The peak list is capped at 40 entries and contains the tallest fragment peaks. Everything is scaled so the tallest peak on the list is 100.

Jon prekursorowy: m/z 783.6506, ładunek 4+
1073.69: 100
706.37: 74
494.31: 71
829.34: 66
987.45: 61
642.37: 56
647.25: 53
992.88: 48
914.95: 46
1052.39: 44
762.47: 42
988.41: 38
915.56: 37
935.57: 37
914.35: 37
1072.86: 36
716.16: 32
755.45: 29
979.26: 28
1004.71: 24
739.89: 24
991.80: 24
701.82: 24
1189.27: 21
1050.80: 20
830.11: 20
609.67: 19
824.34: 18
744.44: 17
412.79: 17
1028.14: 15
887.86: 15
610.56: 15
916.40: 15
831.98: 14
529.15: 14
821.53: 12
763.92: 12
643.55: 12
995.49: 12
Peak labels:
| m/z | ion |
|---|---|
| 647.25 | y6 |
| 762.47 | y7 +D |
| 987.45 | y9 +PQ |
| 494.31 | y9^2+ |
| 821.53 | y12^2+ +K[+229.1629]C[+57.0215]H |
| 914.35 | y14^2+ +GE |
| 979.26 | y15^2+ +E |
| 1052.39 | y16^2+ +F |
| 739.89 | y17^3+ +I |
| 1189.27 | y18^2+ +C[+57.0215] |
| 642.37 | b4 |
| 755.45 | b5 +L |
| 915.56 | b6 +C[+57.0215] |
| 1004.71 | b13^2+ |
| 1072.86 | b14^2+ +H |
| 829.34 | b17^3+ +PQD |
| 995.49 | b13-H2O^2+ |
| 643.55 | b4 M+1 |
| 916.40 | b6 M+1 |
| 988.41 | y9 M+1 |
Putative peptide: [+229.1629]-ELGILC[+57.0215]IFEGEK[+229.1629]C[+57.0215]HPQDFGNPGR
Posterior probability: 99%
Modifications: a TMT 6/10/11-plex tag on the N-terminus, carbamidomethylation on C6, a TMT 6/10/11-plex tag on K12 and carbamidomethylation on C13
Bond coverage: 11 of 22
Taxon: Saccharomyces cerevisiae
Neutral mass: 3130.573 Da

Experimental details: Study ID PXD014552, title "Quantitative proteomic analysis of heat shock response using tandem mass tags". The sample comes from Saccharomyces cerevisiae. Reduction (TCEP), alkylation (iodoacetamide), chloroform-methanol cleanup, trypsin digestion, Sep-Pak desalting, TMT 2-plex labelling, basic-pH C18 fractionation into super-fractions, nano-LC C18 on Orbitrap Fusion/Lumos with CID MS2 ion trap and SPS-HCD MS3 (multinotch). Conditions of this sample: run type: fraction series; method: TMT 2-plex, multinotch SPS-MS3, Orbitrap Fusion; fraction: super-fraction 9. Fragment m/z values are accurate only to about 0.5.